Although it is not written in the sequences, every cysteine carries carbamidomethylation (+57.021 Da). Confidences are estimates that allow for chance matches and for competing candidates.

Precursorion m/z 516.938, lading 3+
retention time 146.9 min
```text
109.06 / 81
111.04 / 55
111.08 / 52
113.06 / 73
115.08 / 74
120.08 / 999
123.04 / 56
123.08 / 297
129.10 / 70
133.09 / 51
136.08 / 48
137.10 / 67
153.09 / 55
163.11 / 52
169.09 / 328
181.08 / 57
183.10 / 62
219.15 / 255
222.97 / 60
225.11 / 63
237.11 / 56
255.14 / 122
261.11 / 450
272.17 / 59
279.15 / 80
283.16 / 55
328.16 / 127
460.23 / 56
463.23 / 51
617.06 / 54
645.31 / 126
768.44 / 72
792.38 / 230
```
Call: QGLPFTIFQGGMPR, probability 90%
Modified residues: none; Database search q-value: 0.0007; Organism: Mus musculus; Order not fixed by the main ion series: Q1-I7, Q9-G10, G11-M12, P13-R14
Explained peaks:
* 272.17 = y2
* 460.23 = y4
* 645.31 = y6
* 792.38 = y7
* 255.14 = y2-NH3
* 120.08 = imm. F

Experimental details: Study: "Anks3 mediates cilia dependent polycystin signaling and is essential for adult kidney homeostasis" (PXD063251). Derived from Mus musculus. Sample details: strain: Pkd1 flox/flox; Pax8rtTA; TetOCre; material: primary kidney cell culture; extract: anti-Anks3 immunoprecipitate, 75 kDa gel band. Proteins were subjected to digestion with trypsin. What were the spectra measured on? Q Exactive Plus.